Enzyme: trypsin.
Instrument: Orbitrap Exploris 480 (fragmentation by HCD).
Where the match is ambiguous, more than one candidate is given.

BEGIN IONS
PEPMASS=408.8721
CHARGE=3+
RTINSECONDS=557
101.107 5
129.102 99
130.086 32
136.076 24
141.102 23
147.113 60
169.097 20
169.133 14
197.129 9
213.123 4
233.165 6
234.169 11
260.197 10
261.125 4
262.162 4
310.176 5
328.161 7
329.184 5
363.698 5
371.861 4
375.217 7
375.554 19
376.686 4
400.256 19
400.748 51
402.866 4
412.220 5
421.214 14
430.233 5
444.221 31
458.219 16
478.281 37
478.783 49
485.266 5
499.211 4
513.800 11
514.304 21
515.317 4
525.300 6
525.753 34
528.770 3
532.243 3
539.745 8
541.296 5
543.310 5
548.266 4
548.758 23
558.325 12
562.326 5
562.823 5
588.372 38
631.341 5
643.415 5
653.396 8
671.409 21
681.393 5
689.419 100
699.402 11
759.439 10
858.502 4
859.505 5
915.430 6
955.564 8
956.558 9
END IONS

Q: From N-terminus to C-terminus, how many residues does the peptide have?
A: Residues: 10.

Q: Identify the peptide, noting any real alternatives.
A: (-17.03)-QGSKDRPYYK (99%)

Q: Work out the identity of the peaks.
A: 129.10 y1-H2O | 147.11 y1 | 130.09 y1-NH3 | 136.08 Y immonium | 458.22 b8^2+ | 421.21 y6^2+ | 539.75 b9^2+ | 328.16 b6^2+ | 915.43 b8 | 363.70 y5^2+ | 310.18 y2 | 485.27 y7^2+ | 101.11 K immonium | 402.87 precursor-H2O^3+ | 499.21 b5 | 371.86 y9^3+ | 376.69 b7^2+ | 528.77 y8^2+
Looks chimeric with: KTGTGLLK (2+, m/z 409.26): 260.20 y2 | 558.33 b6 | 588.37 y6 | 671.41 b7 | 689.42 y7